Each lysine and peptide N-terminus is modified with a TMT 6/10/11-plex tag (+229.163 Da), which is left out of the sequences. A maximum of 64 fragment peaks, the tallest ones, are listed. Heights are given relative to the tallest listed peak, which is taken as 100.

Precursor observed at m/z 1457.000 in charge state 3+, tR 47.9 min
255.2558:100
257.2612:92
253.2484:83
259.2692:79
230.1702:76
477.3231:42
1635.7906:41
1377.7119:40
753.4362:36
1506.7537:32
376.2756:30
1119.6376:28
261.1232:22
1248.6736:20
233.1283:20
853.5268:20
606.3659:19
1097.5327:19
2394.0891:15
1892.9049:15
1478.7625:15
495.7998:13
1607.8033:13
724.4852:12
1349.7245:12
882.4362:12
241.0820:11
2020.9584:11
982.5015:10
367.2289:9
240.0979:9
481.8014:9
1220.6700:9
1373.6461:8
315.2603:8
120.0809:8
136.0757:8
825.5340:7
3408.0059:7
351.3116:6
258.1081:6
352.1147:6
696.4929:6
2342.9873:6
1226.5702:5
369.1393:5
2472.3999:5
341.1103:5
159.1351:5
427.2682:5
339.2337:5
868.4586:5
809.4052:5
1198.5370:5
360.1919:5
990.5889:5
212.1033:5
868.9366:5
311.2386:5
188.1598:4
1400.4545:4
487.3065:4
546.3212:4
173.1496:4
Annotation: 120.0809: F immonium, 136.0757: Y immonium, 212.1033: int NP, 230.1702: whole tag, 233.1283: int PY-CO, 240.0979: int EQ-H2O, 258.1081: int EQ, 261.1232: int PY, 339.2337: a(1), 360.1919: int PYV, 367.2289: b(1), 376.2756: y(1), 427.2682: b(3) 2+, 477.3231: y(2), 487.3065: int KE, 495.7998: b(4) 2+, 606.3659: y(3), 696.4929: a(2), 724.4852: b(2), 753.4362: y(4), 809.4052: b(9)-H2O 2+, 825.5340: a(3), 853.5268: b(3), 868.4586: y(5), 882.4362: b(10) 2+, 982.5015: y(6), 990.5889: b(4), 1097.5327: y(7), 1119.6376: b(5), 1220.6700: a(6), 1226.5702: y(8), 1248.6736: b(6), 1349.7245: a(7), 1373.6461: y(9), 1377.7119: b(7), 1478.7625: a(8), 1506.7537: b(8), 1607.8033: a(9), 1635.7906: b(9), 1892.9049: b(11), 2020.9584: b(12), 2394.0891: b(15)
Peptide: HKEHEEEEEQEQEEDENPYVFEDNDFETK, 0.99
Modifications: only the fixed ones; Monoisotopic mass: 4367.9711 Da; Matched intensity: 60%; Bond coverage: 22 of 28; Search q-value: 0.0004; Protein: p54 protein (p54, O49927); Protein positions: 73-101; Neutral mass: 4367.978 Da; Order not fixed by the main ion series: E13-D15, E16-V20

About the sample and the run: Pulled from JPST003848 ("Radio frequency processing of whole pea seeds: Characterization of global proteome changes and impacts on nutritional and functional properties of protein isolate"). Material from Lathyrus oleraceus subsp. oleraceus was analysed. Sample details: material: seed protein isolate. The peptides come from proteins digested with trypsin. For these measurements the instrument was Q Exactive.